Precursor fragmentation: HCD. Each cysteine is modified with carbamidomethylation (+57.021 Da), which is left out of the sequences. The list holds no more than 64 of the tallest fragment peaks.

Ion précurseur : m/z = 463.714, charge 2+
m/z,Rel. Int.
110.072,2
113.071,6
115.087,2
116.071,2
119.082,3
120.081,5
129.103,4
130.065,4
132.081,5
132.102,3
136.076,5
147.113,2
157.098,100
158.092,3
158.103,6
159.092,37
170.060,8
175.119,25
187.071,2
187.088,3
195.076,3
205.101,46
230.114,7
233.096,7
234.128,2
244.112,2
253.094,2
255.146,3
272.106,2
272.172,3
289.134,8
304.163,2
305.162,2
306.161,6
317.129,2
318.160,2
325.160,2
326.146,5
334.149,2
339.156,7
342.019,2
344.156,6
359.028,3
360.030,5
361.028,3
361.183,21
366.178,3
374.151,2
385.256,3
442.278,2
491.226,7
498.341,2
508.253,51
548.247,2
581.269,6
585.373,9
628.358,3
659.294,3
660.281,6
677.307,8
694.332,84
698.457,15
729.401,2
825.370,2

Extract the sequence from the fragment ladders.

The precursor ion (m/z 463.714, charge 2+) has a neutral mass of 925.413 Da.

y series, read from the C-terminus, beginning at water plus a proton (19.018):
y1 175.119: +156.101 = R
y2 304.163: +129.044 = E
y3 361.183: +57.020 = G
y4 508.253: +147.070 = F
y5 694.332: +186.079 = W
y6 825.370: +131.038 = M
From the last y ion to the intact peptide (MH+): 101.05 = T

The peptide that matches is TMWFGER, with a calculated mass of 925.412 Da.

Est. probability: 99%
Annotated peaks: y1 (175.119); y2 (304.163); y3 (361.183); y4 (508.253); y5 (694.332); y6 (825.370); b2 (233.096); y1-NH3 (158.092); y3-NH3 (344.156); y4-NH3 (491.226); y5-NH3 (677.307); y5-NH3²⁺ (339.156); a2 (205.101); GE internal (187.071); imm. F (120.081); imm. W (159.092)